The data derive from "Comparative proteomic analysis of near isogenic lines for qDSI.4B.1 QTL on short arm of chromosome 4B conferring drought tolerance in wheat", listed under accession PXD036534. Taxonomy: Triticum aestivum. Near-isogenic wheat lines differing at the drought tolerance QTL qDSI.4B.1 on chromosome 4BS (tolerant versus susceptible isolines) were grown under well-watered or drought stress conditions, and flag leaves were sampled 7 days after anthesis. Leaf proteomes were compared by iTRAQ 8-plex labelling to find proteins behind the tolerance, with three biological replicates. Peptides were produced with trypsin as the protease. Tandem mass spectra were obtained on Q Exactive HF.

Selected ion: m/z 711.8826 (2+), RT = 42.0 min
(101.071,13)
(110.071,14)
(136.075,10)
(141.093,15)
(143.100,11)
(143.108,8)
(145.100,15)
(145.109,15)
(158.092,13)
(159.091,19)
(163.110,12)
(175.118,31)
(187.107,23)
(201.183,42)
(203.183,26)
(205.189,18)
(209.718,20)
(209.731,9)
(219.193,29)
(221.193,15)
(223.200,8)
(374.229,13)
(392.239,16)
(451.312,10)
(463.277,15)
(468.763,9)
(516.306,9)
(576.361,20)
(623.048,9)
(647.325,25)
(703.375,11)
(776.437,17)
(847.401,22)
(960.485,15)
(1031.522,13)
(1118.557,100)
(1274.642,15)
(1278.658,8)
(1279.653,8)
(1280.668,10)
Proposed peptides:
* (+304.21)-SALAEWTGQR [0.99]
Modified residues: an iTRAQ 8-plex tag on the N-terminus | Chemical formula: C55[13C]7H99N18[15N]O19 | Calculated monoisotopic mass: 1421.7570 Da | Precursor mass error: -4.4 ppm | Bond coverage: 5 of 9 | Precursor neutral mass: 1421.751 Da | Peptide ends: one end was not made by the enzyme | Residues the ladder does not order: A4-E5, W6-Q9
Peak identities:
* 101.07 = Q immonium
* 158.09 = y1-NH3
* 159.09 = W immonium
* 175.12 = y1
* 392.24 = b1
* 463.28 = b2
* 576.36 = b3
* 647.33 = y5
* 703.38 = p-NH3++
* 776.44 = b5
* 847.40 = y7
* 960.49 = y8
* 1031.52 = y9